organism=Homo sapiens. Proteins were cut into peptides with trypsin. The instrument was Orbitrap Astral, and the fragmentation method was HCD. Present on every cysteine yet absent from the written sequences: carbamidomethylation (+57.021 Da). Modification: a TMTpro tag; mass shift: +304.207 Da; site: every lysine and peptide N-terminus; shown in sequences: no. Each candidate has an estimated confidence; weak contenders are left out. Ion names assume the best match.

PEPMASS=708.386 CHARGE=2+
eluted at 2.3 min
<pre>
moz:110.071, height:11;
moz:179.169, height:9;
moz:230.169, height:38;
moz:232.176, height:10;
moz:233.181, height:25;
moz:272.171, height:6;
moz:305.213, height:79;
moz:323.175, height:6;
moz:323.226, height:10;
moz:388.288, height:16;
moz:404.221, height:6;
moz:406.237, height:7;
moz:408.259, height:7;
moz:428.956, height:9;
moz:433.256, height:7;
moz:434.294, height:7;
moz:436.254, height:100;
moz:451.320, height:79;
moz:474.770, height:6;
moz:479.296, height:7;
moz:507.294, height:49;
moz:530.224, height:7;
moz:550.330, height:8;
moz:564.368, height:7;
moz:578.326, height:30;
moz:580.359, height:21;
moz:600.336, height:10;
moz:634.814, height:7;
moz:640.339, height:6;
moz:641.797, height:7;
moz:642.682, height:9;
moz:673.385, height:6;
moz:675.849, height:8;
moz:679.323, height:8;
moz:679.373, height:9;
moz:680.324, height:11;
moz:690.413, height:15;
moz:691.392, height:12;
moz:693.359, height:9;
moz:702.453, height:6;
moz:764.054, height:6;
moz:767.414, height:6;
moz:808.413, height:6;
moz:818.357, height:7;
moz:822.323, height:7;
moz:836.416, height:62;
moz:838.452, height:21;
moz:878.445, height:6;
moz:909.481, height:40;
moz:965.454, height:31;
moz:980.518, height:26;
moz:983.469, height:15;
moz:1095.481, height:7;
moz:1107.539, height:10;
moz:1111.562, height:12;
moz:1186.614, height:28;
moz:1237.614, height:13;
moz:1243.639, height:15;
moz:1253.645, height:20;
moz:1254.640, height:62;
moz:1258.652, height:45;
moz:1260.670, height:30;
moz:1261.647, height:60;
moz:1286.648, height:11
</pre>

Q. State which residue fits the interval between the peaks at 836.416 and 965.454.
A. The residue matching the gap of 129.038 is glutamate (E), residue mass 129.043.

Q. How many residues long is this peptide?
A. Residue count: 7.

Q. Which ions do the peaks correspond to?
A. 305.213 cleaved tag, 408.259 a1, 434.294 y1-NH3, 436.254 b1, 451.320 y1, 479.296 a2, 507.294 b2, 550.330 a3, 578.326 b3, 580.359 y2, 691.392 y3-H2O, 808.413 a5, 836.416 b5, 838.452 y4, 909.481 y5, 965.454 b6, 980.518 y6

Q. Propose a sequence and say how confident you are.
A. MAAEEEK 0.95

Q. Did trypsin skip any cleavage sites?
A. There are none.